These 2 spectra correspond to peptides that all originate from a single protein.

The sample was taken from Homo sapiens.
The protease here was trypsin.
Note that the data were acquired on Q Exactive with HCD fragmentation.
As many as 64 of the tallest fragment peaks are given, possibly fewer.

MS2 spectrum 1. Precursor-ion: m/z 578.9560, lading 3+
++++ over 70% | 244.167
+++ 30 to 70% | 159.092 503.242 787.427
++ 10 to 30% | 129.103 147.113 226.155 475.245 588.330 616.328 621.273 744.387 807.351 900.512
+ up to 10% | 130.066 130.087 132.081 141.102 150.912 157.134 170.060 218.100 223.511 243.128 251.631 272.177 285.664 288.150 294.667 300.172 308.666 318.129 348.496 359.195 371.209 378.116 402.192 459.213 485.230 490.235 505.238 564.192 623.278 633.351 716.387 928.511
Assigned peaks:
* 147.113 = y1+
* 244.167 = y2+
* 359.195 = y3+
* 490.235 = y4+
* 621.273 = y5+
* 807.351 = y6+
* 288.150 = b2+
* 402.192 = b3+
* 503.242 = b4+
* 616.328 = b5+
* 308.666 = b5++
* 744.387 = b6+
* 928.511 = b8+
* 129.103 = y1-H2O+
* 130.087 = y1-NH3+
* 226.155 = y2-H2O+
* 485.230 = b4-H2O+
* 475.245 = a4+
* 588.330 = a5+
* 716.387 = a6+
* 900.512 = a8+
* 272.177 = internal IW-CO
* 300.172 = internal IW
* 318.129 = internal WM
* 371.209 = internal AIW
* 378.116 = internal MMD
* 159.092 = Imm-W
Candidate peptides:
* RMNTLQAIWMMDPK (99%)

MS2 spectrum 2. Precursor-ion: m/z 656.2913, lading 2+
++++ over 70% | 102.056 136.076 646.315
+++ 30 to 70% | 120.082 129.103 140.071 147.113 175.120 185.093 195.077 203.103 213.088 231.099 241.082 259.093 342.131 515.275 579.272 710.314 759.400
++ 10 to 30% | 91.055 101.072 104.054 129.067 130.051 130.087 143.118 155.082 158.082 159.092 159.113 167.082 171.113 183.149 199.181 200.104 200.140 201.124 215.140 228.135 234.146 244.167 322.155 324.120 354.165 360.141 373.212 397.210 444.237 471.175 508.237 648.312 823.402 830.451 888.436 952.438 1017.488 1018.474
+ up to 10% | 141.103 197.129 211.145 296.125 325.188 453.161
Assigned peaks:
* 175.120 = y1+
* 322.155 = y2+
* 508.237 = y3+
* 579.272 = y4+
* 710.314 = y5+
* 823.402 = y6+
* 952.438 = y7+
* 231.099 = b2+
* 360.141 = b3+
* 444.237 = y3-CH4SO+
* 515.275 = y4-CH4SO+
* 646.315 = y5-CH4SO+
* 759.400 = y6-CH4SO+
* 1017.488 = y8-CH4SO+
* 213.088 = b2-H2O+
* 342.131 = b3-H2O+
* 471.175 = b4-H2O+
* 102.056 = a1+
* 203.103 = a2+
* 104.054 = Imm-M
* 159.092 = Imm-W
Candidate peptides:
* ETEELMAWM[Oxidation]R (99%)

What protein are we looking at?
Heat shock protein 75 kDa, mitochondrial (TRAP1, Q12931).

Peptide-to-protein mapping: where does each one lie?
RMNTLQAIWMMDPK (291-304), ETEELMAWMR (578-587).

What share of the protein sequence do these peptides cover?
24 of 704 residues (3%).